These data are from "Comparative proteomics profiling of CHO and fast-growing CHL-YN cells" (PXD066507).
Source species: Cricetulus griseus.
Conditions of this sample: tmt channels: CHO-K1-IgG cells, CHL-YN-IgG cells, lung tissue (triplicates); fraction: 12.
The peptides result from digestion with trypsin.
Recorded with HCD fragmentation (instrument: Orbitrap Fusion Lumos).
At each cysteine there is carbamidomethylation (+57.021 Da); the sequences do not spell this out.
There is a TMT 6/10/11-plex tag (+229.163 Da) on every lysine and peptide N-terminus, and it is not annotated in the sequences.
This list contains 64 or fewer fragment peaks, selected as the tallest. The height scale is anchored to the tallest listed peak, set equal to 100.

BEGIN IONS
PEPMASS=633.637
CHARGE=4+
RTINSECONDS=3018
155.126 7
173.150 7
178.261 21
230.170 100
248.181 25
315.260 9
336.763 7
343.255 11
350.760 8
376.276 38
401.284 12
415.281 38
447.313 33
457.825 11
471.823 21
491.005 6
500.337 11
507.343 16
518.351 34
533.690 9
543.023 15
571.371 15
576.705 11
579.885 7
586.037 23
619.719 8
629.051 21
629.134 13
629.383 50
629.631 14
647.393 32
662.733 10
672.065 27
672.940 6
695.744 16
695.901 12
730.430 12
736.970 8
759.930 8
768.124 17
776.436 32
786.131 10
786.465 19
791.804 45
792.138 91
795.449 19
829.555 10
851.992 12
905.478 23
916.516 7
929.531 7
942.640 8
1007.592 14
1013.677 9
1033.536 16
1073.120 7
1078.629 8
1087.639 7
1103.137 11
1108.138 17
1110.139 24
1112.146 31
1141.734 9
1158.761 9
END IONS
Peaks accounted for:
mz,ion
376.276,y1 +K
447.313,y2 +A
518.351,y3 +A
647.393,y4 +E
776.436,y5 +E
905.478,y6 +E
1033.536,y7 +Q
695.901,y8^2 +K
759.930,y9^2 +Q
795.449,y10^2 +A
851.992,y11^2 +L
916.516,y12^2 +E
730.430,y13^3 +K
343.255,b1 +L
350.760,b2^2 +K
829.555,b3 +E
415.281,b3^2
942.640,b4 +L
471.823,b4^2
1013.677,b5 +A
507.343,b5^2
1141.734,b6 +Q
571.371,b6^2
500.337,b7^3 +K
543.023,b8^3 +Q
586.037,b9^3 +E
629.051,b10^3 +E
1007.592,b11^2 +E
672.065,b11^3
695.744,b12^3 +A
1078.629,b13^2 +A
315.260,a1
629.134,precursor-H2O^4
629.383,precursor-NH3^4
230.170,cleaved tag
629.631,precursor-NH3^4 13C
Ranking:
  LKELAQKQEEEAAK (confident)
Mods: only the fixed ones
Monoisotopic mass: 2530.5142 Da
Matched intensity: 62%
Cleavages seen: 13 of 13
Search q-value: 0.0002